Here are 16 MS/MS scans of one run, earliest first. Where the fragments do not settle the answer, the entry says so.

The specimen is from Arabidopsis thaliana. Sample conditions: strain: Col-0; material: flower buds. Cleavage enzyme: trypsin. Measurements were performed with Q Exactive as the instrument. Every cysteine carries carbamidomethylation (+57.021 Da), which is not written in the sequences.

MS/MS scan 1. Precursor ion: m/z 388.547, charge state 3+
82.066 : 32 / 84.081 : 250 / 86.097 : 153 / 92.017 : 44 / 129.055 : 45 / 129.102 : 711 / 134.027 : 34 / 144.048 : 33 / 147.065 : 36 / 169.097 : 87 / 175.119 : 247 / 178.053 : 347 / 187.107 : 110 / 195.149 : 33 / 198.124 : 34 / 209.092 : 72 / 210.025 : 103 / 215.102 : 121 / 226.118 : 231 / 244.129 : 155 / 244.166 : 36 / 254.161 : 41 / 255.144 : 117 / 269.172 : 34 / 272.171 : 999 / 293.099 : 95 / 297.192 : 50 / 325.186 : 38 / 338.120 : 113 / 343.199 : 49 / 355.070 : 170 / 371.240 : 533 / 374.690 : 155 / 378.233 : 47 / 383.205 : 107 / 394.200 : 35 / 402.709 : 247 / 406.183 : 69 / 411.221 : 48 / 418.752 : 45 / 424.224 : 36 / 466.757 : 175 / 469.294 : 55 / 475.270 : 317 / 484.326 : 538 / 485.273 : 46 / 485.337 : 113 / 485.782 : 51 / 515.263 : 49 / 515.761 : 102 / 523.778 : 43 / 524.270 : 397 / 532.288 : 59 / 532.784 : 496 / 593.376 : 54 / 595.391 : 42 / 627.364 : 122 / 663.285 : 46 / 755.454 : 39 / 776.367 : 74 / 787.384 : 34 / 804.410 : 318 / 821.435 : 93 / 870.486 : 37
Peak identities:
272.17  y2
371.24  y3
175.12  y1
215.10  b2
255.14  y2-NH3
187.11  a2
254.16  y2-H2O
Possible identities:
1. VDQDHVVVPR [very likely]

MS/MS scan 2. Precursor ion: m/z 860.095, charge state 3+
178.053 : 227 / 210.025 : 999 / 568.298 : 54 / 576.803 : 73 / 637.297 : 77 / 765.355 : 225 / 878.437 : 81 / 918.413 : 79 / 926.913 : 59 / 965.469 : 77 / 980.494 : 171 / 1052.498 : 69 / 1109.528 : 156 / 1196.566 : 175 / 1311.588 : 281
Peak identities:
1311.59  y12
765.36  y6
1196.57  y11
1109.53  y10
878.44  y7
965.47  y8
637.30  y5
576.80  b11²⁺
1052.50  y9
568.30  b11-NH3²⁺
Possible identities:
1. SDVKLSHLASNIDSGSSIQTTEMR as its M+2 isotope [very likely]

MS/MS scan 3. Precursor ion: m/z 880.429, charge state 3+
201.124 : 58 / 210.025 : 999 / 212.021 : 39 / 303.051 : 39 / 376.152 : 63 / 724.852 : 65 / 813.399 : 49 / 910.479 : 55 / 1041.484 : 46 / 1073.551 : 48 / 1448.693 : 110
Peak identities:
1448.69  y13
724.85  y13²⁺
376.15  PYD internal
201.12  b2
910.48  y9
1073.55  y10
Possible identities:
1. SLIDESTGKSATPYDYGSGHLNLGR as its M+1 isotope [toss-up]

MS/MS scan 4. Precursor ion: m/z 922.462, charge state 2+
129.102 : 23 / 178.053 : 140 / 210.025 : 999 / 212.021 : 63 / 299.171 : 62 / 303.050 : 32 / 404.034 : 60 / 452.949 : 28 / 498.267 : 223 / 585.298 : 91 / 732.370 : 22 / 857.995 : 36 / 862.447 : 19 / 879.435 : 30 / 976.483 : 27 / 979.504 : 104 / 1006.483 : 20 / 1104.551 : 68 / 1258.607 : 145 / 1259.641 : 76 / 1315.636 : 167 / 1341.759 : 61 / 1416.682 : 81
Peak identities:
498.27  y4
1315.64  y12
1258.61  b12
585.30  b6
1416.68  y13
1104.55  y9
299.17  b3
879.44  y7
732.37  y6
Possible identities:
1. IGQQTGPGPQFFSPPER as its M+1 isotope [near certain]

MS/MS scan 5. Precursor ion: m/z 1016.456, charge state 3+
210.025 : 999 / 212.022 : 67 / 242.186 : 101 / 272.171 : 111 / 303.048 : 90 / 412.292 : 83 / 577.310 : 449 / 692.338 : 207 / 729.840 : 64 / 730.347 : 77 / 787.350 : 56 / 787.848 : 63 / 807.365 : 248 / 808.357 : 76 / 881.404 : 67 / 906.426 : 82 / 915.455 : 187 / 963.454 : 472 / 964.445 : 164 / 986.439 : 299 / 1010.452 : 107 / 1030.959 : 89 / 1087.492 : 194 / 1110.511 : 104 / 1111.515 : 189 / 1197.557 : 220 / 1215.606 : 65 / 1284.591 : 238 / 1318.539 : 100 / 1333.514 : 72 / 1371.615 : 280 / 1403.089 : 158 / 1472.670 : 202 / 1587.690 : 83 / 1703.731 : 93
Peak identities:
963.45  y9
577.31  y5
986.44  b10
1371.62  y13
807.37  y7
1284.59  y12
1197.56  y11
692.34  y6
1472.67  y14
1087.49  b11
1111.52  y10 13C
272.17  y2
1110.51  y10
242.19  b2
412.29  b4
1587.69  y15
906.43  y8
730.35  b14²⁺ 13C
881.40  b17²⁺
729.84  b14²⁺
787.85  b15²⁺ 13C
787.35  b15²⁺
Possible identities:
1. KLGLGGDDDDTKQDDTSSSFGVDDGFTPR as its M+2 isotope [toss-up]
2. KLGLGGDDDDTKQ(+0.98)DDTSSSFGVDDGFTPR as its M+1 isotope [toss-up]

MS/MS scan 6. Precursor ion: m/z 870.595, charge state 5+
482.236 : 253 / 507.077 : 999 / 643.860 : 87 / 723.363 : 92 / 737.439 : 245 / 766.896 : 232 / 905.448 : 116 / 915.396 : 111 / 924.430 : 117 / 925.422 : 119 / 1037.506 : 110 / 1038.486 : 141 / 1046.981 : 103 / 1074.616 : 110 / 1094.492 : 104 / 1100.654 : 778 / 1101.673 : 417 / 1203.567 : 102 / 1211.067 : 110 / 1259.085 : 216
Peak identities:
482.24  b5
766.90  y13²⁺
1259.09  y22²⁺
1038.49  b11
905.45  y15²⁺
1074.62  y9
723.36  y12²⁺
Possible identities:
1. TSGHVPN(+0.98)SSGLGANFNECPFSGSTMNYSCPNPVNLNKHPR as its M+2 isotope [long shot]
2. TSGHVPNSSGLGANFN(+0.98)ECPFSGSTMNYSCPNPVNLNKHPR as its M+2 isotope [long shot]
3. TSGHVPNSSGLGAN(+0.98)FNECPFSGSTMNYSCPNPVNLNKHPR as its M+2 isotope [long shot]

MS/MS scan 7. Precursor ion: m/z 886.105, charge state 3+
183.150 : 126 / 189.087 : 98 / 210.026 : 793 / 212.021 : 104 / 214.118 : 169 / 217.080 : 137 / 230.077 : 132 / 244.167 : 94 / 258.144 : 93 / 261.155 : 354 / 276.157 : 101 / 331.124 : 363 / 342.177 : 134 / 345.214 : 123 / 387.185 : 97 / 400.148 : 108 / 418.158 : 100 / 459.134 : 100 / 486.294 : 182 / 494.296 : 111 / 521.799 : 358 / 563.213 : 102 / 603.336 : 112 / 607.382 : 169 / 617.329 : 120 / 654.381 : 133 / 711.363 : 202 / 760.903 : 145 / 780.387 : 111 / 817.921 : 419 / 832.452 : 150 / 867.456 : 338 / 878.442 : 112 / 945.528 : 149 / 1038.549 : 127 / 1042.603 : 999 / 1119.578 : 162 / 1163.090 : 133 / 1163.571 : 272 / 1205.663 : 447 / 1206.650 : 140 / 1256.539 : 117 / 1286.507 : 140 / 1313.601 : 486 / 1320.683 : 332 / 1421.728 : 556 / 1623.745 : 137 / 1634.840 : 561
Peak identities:
1042.60  y9
1634.84  y14
1421.73  y12
1205.66  y10
817.92  y14²⁺
331.12  b4
521.80  y9²⁺
261.16  y2
867.46  y15²⁺
1320.68  y11
711.36  y12²⁺
214.12  VN internal
1119.58  y19²⁺
832.45  y7
945.53  y8
760.90  y13²⁺
217.08  DT internal
342.18  NNL internal
1163.09  y20²⁺
230.08  b3
617.33  y5
603.34  y10²⁺
400.15  b5-H2O
563.21  b6-H2O
418.16  b5
189.09  TS internal
Possible identities:
1. GGDTSYNNLVNVTDYPLSKNEINK as its M+1 isotope [near certain]

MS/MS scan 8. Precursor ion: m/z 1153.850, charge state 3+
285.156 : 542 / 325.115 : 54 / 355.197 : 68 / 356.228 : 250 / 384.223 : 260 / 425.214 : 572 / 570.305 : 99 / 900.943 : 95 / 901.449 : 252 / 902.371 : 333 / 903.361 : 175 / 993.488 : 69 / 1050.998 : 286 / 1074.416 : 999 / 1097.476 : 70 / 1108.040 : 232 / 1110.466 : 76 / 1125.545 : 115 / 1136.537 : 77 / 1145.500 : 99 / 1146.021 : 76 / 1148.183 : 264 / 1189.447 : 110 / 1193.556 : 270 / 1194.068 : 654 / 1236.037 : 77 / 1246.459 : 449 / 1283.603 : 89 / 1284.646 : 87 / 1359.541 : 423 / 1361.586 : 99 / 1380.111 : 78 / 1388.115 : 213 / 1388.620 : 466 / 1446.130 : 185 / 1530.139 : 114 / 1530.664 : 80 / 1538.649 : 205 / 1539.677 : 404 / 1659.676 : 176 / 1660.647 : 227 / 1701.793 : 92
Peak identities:
1074.42  y9
1194.07  b22²⁺ 13C
425.21  y3
285.16  b3
1388.62  y25²⁺ 13C
1246.46  y11
1359.54  y12
902.37  y7
1051.00  b19²⁺
1193.56  b22²⁺
1148.18  precursor-NH3³⁺
384.22  b4
356.23  a4
1388.12  y25²⁺
1538.65  y27²⁺
1659.68  y16
1530.14  y27-NH3²⁺
1189.45  y10
570.31  b5
900.94  b15²⁺
1283.60  b11
993.49  b18²⁺
355.20  PEK internal
Possible identities:
1. GLNVWDGFTHRYPEKGGADLGN(+0.98)GDTTCDSYR [very likely]

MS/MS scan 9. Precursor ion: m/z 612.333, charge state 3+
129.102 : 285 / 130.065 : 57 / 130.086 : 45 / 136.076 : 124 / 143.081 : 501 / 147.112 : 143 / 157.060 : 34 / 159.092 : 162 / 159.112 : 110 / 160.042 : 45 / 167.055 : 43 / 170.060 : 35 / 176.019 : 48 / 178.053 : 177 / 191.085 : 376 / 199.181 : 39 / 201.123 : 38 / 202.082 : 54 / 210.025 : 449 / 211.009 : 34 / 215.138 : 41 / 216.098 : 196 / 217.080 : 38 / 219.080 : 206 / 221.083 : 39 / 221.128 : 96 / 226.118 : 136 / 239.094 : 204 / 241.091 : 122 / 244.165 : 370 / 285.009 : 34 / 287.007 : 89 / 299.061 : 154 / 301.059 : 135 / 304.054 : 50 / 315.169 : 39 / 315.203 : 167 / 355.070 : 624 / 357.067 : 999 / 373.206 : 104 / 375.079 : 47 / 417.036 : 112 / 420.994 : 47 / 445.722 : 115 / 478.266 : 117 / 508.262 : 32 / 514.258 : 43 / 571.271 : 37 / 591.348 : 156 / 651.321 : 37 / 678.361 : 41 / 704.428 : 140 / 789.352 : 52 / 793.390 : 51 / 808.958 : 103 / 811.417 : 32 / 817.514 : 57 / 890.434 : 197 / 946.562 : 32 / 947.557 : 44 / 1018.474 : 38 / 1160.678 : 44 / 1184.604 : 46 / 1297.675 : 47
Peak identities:
191.09  a2
244.17  y2
129.10  y1-H2O
219.08  b2
315.20  y3
591.35  y5
147.11  y1
704.43  y6
136.08  Imm-Y
478.27  y4
817.51  y7
789.35  b7
130.09  y1-NH3
947.56  y8 13C
946.56  y8
Possible identities:
1. SMVDNKNVELLLYAPK as its M+1 isotope [near certain]

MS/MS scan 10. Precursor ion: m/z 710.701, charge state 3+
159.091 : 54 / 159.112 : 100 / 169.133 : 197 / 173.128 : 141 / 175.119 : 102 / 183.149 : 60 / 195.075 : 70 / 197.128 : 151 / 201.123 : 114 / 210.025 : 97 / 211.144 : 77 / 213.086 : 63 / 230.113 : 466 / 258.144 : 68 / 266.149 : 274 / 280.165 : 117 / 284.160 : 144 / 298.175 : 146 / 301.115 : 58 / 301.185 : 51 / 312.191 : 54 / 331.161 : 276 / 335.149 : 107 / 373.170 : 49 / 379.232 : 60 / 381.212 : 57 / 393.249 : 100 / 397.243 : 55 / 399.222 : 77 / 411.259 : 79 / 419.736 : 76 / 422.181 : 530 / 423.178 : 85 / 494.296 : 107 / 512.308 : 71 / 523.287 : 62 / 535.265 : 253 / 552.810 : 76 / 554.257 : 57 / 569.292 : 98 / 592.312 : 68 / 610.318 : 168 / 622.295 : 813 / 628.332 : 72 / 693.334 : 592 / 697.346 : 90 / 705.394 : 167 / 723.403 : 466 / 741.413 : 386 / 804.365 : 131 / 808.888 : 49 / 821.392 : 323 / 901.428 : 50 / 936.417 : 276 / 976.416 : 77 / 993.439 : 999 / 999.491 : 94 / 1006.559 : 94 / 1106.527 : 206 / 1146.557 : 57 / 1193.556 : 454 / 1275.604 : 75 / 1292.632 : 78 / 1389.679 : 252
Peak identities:
993.44  y9
622.30  y5
693.33  y6
422.18  y3
230.11  b2
723.40  b7-H2O
1193.56  y11
741.41  b7
821.39  y7
331.16  b3
936.42  y8
266.15  PVS-H2O internal
535.27  y4
1389.68  y13
1106.53  y10
169.13  PV-CO internal
610.32  b6-H2O
197.13  PV internal
298.18  PLS internal
284.16  PVS internal
173.13  LS-CO internal
804.37  y7-NH3
280.17  PLS-H2O internal
201.12  LS internal
335.15  y2
175.12  y1
569.29  PVSLGD internal
1006.56  b10-H2O
411.26  PLSL internal
1292.63  y12
399.22  TPLS internal
211.14  PL internal
976.42  y9-NH3
1275.60  y12-NH3
628.33  b6
258.14  SLG internal
213.09  b2-NH3
523.29  b5-H2O
183.15  PL-CO internal
301.12  GDQ internal
397.24  SLPV internal
312.19  TPL internal
373.17  SLGD internal
Possible identities:
1. TQTPLSLPVSLGDQASISCR [near certain]

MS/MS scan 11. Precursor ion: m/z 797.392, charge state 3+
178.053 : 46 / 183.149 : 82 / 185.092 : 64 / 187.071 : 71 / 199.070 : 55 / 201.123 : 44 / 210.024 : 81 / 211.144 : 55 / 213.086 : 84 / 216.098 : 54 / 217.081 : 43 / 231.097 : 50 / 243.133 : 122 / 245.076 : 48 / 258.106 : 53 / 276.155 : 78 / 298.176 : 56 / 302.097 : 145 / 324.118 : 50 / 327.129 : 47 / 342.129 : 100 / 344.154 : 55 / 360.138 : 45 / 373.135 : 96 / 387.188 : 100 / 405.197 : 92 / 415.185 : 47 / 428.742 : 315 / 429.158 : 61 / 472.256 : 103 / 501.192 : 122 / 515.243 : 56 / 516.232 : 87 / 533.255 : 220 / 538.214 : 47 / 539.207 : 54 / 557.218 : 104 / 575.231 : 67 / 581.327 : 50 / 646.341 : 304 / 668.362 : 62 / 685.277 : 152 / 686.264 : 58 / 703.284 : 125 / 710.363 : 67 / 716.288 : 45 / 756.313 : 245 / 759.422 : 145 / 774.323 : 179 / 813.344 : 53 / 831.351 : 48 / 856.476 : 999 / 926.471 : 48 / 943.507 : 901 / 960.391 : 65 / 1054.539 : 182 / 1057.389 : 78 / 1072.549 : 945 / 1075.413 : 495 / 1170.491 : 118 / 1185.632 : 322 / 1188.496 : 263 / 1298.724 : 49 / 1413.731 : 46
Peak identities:
1413.73  y11-NH3
201.12  a2
Possible identities:
1. DILDAEGDEIYVKDIELYM(+15.99)K as its M+2 isotope [toss-up]
2. M(+15.99)PGPSYKGHSEAELIMSDLRR [long shot]

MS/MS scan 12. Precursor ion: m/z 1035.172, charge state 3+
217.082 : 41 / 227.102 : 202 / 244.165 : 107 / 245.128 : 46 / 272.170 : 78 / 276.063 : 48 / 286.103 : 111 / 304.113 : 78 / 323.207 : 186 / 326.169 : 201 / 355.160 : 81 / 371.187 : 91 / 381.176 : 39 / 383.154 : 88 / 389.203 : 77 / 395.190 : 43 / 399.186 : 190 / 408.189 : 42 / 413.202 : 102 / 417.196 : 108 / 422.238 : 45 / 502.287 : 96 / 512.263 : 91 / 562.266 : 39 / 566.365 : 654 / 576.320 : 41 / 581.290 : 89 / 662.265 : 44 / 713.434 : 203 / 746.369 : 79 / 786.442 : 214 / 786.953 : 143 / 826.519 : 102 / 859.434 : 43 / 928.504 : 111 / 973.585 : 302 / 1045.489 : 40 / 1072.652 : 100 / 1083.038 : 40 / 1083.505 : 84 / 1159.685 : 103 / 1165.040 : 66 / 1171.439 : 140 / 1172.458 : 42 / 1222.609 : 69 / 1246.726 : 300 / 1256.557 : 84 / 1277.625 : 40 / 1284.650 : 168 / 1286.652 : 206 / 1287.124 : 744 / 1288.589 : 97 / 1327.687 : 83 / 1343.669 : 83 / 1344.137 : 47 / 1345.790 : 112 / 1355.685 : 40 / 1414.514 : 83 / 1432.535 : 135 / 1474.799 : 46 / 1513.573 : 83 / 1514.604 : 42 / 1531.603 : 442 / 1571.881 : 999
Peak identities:
399.19  b4-H2O
1284.65  y12
286.10  b3-H2O
417.20  b4
512.26  b5-H2O
304.11  b3
389.20  a4
422.24  y4
217.08  b2
1355.69  y13
1277.63  y25-H2O²⁺
1083.04  y22²⁺
Possible identities:
1. ESSLLPFYATATSGPSHAPTFTSTVEFAGK as its M+2 isotope [toss-up]

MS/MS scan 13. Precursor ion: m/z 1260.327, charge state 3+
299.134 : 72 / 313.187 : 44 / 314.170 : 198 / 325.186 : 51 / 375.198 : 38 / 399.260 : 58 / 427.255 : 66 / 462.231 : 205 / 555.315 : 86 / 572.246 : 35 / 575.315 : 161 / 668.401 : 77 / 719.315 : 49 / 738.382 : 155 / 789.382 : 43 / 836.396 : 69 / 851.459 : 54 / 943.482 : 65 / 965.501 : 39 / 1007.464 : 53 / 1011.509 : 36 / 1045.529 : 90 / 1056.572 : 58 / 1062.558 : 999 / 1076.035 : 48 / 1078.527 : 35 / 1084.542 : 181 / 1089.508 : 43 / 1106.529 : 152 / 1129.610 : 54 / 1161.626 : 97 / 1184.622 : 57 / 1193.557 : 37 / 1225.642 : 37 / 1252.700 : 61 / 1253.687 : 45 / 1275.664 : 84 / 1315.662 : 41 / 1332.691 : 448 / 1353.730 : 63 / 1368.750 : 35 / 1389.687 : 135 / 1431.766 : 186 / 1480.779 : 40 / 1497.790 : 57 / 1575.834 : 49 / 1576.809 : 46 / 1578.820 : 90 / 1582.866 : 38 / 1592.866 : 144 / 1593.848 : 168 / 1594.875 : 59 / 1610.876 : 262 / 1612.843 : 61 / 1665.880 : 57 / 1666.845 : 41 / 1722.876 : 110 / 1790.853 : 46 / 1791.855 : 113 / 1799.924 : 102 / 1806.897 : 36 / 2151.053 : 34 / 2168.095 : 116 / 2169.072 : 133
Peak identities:
1062.56  y9
1332.69  y12
1610.88  b15
462.23  y4
314.17  b3
1431.77  y13
1084.54  y20²⁺
1593.85  b15-NH3
575.32  y5
738.38  y6
1592.87  b15-H2O
2168.10  y20
1722.88  y16
1161.63  y10
1578.82  y14
1045.53  y9-NH3
555.32  b5
1275.66  y11
668.40  b6
299.13  PNS internal
427.26  b4
1353.73  b12
1252.70  b11
399.26  a4
1497.79  b14
1184.62  y22²⁺
1665.88  y15
851.46  y7
325.19  IPN internal
1076.04  y20-NH3²⁺
313.19  AIQ internal
1315.66  y12-NH3
1480.78  b14-NH3
965.50  y8
375.20  y3
1011.51  b9
2151.05  y20-NH3
Possible identities:
1. LEAIQINDNKLTGSIPNSFGSFVGNVPNLYLSNNK as its M+1 isotope [near certain]

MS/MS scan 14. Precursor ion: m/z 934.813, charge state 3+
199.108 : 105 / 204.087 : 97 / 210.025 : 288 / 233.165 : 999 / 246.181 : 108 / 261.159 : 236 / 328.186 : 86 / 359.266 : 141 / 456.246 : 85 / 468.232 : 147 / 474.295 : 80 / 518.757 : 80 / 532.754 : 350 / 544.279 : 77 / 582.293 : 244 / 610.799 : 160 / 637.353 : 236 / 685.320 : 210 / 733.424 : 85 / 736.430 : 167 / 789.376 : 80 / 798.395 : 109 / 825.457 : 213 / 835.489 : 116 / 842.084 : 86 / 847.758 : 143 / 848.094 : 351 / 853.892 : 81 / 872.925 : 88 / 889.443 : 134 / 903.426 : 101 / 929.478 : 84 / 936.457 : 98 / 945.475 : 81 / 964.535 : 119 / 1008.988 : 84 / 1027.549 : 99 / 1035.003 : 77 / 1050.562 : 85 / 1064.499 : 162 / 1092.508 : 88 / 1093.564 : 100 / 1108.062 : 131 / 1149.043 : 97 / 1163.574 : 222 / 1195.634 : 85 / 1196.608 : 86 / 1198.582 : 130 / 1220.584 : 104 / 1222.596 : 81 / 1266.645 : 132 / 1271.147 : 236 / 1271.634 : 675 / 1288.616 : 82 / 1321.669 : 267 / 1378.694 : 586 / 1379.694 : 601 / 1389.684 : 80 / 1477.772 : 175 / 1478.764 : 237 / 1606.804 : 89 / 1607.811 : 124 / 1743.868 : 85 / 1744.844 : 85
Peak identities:
233.17  a2
1379.69  y12 13C
1378.69  y12
848.09  y22³⁺ 13C
1321.67  y11
1478.76  y13 13C
261.16  b2
637.35  y5
1271.15  y22²⁺
1163.57  y20-NH3²⁺
685.32  PTEKND internal
1477.77  y13
736.43  y6
847.76  y22³⁺
359.27  y3
1607.81  y14 13C
964.54  y8
835.49  y7
246.18  y2
1093.56  y9
1606.80  y14
328.19  EVV internal
1743.87  y15
456.25  PTEK internal
1195.63  b10
945.48  b8
1222.60  y21²⁺
474.30  y4
1035.00  y18-NH3²⁺
Possible identities:
1. FIPTEKNDIHEVGPMEEVVYDLVK as its M+1 isotope [very likely]
2. FIPTEKN(+0.98)DIHEVGPMEEVVYDLVK [long shot]

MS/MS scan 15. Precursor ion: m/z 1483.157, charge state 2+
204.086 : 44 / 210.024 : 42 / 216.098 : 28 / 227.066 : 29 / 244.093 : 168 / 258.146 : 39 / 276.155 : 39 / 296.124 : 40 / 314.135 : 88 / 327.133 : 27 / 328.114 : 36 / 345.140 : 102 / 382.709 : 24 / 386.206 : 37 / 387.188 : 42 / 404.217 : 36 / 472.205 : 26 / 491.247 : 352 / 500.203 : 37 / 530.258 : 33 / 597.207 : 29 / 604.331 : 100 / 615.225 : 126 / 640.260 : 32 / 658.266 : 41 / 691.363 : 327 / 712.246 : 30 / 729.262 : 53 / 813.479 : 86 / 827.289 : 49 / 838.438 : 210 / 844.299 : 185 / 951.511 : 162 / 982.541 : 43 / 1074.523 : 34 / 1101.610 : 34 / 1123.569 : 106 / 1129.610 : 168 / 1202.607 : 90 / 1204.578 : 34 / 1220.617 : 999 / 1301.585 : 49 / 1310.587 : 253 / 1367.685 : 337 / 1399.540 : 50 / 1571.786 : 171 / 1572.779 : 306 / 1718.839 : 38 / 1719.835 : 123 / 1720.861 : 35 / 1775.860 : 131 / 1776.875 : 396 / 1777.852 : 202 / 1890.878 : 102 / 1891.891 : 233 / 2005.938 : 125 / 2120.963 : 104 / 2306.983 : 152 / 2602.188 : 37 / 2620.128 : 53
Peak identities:
1220.62  y11
1776.88  y16 13C
491.25  y4
1367.69  y12
691.36  y6
1572.78  y14 13C
1891.89  y17 13C
838.44  y7
1571.79  y14
244.09  b2
951.51  y8
1775.86  y16
615.23  PSEGED internal
1719.84  y15 13C
1123.57  y10
1890.88  y17
345.14  b3
604.33  y5
1202.61  y11-H2O
314.14  PSE internal
1301.59  y24-NH3²⁺
387.19  y3-NH3
658.27  b6
296.12  PSE-H2O internal
258.15  y2-H2O
276.16  y2
1718.84  y15
500.20  PSEGE internal
386.21  y3-H2O
404.22  y3
328.11  b3-NH3
530.26  PGDIF internal
640.26  b6-H2O
227.07  b2-NH3
216.10  a2
327.13  b3-H2O
Possible identities:
1. NETPSEGEDNN(+0.98)GFGFFPGDIFSLSQEK as its M+2 isotope [likely]
2. NETPSEGEDNNGFGFFPGDIFSLSQEK as its M+3 isotope [long shot]

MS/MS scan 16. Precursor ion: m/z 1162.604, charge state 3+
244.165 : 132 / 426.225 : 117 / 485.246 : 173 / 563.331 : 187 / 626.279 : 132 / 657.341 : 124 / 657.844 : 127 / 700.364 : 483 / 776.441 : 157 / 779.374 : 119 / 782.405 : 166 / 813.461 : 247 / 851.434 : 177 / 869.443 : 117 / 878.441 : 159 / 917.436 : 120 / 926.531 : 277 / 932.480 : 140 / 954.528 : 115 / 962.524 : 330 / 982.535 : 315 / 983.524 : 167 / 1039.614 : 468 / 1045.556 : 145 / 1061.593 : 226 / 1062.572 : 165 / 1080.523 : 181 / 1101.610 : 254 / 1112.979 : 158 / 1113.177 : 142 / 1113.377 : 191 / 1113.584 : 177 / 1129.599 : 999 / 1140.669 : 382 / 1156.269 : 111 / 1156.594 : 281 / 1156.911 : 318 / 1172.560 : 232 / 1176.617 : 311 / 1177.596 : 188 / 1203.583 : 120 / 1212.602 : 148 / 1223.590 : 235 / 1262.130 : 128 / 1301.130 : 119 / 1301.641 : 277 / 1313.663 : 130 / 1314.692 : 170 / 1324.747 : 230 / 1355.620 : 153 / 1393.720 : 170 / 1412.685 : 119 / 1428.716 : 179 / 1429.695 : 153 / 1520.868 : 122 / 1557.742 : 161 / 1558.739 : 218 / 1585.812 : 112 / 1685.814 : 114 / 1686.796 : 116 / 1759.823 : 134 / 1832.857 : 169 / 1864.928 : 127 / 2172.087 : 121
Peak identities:
700.36  b6
1039.61  b9
1140.67  b10
962.52  y7
1176.62  y9
1156.59  precursor-NH3³⁺ 13C
926.53  b8
1172.56  y19²⁺
1324.75  b12
1061.59  y8
1558.74  y12 13C
563.33  y4
1080.52  y17²⁺
1428.72  y11
1832.86  y14
1557.74  y12
776.44  y6
1313.66  y10
657.84  y10²⁺ 13C
657.34  y10²⁺
1520.87  b14
1203.58  b21-NH3²⁺
779.37  y12²⁺
1685.81  y13
1156.27  precursor-NH3³⁺
Possible identities:
1. LRDLSDIIITPSPVMFQEDHDVWNVQLFR as its M+2 isotope [near certain]